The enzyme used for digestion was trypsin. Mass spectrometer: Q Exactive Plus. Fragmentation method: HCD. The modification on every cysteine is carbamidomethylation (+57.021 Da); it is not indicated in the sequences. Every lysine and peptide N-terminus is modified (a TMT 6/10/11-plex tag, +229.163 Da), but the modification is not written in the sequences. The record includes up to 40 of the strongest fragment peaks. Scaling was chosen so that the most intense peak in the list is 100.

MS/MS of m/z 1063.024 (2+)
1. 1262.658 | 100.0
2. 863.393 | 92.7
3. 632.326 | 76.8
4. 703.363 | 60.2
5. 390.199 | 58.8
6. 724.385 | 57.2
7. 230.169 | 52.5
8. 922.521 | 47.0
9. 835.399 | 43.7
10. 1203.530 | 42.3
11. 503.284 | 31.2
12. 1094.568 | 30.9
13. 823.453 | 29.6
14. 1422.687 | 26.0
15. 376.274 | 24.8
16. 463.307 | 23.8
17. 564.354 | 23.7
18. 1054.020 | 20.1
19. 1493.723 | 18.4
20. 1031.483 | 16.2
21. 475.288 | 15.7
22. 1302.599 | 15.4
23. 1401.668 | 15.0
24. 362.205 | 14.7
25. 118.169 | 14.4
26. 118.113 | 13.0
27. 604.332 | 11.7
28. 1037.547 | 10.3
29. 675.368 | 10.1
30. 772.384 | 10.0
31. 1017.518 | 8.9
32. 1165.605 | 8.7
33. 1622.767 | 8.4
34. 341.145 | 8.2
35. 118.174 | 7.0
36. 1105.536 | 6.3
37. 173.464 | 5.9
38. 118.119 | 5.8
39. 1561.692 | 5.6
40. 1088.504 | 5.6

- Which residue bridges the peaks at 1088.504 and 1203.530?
  Gap 115.026: aspartate (D), residue mass 115.027.

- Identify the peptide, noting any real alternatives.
  CIEACPAGDVVCTSK
Match confidence: 99%

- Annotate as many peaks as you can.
  230.169 [intact tag], 341.145 [internal-PAGD], 362.205 [a1], 376.274 [y1], 390.199 [b1], 463.307 [y2], 475.288 [a2], 503.284 [b2], 564.354 [y3], 604.332 [a3], 632.326 [b3], 675.368 [a4], 703.363 [b4], 724.385 [y4], 823.453 [y5], 835.399 [a5], 863.393 [b5], 922.521 [y6], 1031.483 [b7], 1037.547 [y7], 1054.020 [p-H2O++], 1088.504 [b8], 1094.568 [y8], 1165.605 [y9], 1203.530 [b9], 1262.658 [y10], 1302.599 [b10], 1401.668 [b11], 1422.687 [y11], 1493.723 [y12], 1561.692 [b12], 1622.767 [y13]

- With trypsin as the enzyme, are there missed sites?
  It has none.